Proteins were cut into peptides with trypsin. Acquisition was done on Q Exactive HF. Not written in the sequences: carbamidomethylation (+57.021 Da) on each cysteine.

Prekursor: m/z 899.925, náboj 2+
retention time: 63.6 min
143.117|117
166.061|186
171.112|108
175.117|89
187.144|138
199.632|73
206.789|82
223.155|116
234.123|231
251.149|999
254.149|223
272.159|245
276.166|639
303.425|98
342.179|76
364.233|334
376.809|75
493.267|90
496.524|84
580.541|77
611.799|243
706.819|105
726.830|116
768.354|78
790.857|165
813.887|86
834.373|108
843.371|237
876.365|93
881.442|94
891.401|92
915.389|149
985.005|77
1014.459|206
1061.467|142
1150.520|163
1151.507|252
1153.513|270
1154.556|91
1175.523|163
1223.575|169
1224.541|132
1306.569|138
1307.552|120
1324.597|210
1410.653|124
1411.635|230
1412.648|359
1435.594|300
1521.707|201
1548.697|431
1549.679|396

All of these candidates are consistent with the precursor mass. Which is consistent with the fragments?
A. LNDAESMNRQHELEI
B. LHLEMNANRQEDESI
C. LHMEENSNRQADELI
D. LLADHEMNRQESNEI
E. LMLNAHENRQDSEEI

B fits best. How many b and y ions match? 2 for A, 10 for B, 4 for C, 2 for D and 2 for E.

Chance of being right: 99%
Assigned peaks: y9 1061.467 | y10 1175.523 | y11 1306.569 | y12 1435.594 | y13 1548.697 | y14(2+) 843.371 | b2 251.149 | b3 364.233 | b13(2+) 790.857 | b14(2+) 834.373 | a2 223.155 | p-NH3(2+) 891.401